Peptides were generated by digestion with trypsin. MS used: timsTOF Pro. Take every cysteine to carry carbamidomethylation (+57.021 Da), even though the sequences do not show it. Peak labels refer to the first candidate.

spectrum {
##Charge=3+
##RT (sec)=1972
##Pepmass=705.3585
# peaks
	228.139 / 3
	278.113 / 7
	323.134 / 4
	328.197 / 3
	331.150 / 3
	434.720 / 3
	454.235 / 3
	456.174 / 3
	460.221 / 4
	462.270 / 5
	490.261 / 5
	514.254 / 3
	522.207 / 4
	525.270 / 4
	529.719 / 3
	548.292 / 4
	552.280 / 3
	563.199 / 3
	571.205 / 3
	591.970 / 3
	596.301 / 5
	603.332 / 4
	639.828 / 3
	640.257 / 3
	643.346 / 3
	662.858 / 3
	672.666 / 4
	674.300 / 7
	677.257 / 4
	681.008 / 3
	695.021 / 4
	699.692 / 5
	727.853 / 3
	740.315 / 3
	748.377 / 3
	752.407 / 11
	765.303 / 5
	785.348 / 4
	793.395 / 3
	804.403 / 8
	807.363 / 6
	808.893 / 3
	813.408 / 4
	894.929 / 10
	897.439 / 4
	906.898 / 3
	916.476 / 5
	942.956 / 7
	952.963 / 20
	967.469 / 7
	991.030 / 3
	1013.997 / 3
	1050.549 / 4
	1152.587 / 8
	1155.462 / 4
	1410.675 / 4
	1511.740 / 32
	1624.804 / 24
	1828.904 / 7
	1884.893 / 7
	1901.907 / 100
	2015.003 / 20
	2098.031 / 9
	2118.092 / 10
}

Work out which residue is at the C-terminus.
K, lysine.

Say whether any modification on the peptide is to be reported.
No, none.

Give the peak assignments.
454.24 = y(4), 525.27 = y(5) +A, 596.30 = y(6) +A, 967.47 = y(9) +EEI, 548.29 = y(10) 2+ +K, 1152.59 = y(11) +G, 1410.68 = y(13) +EE, 1511.74 = y(14) +T, 1624.80 = y(15) +I, 1901.91 = y(17) +NY, 2015.00 = y(18) +I, 490.26 = b(4), 804.40 = y(15)-NH3 2+, 1884.89 = y(17)-NH3, 942.96 = y(17)-NH3 2+, 462.27 = a(4), 699.69 = precursor-NH3 3+, 278.11 = internal-NY

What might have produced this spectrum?
VINYITEEGKEEIAASYGK
Assignment confidence: almost certain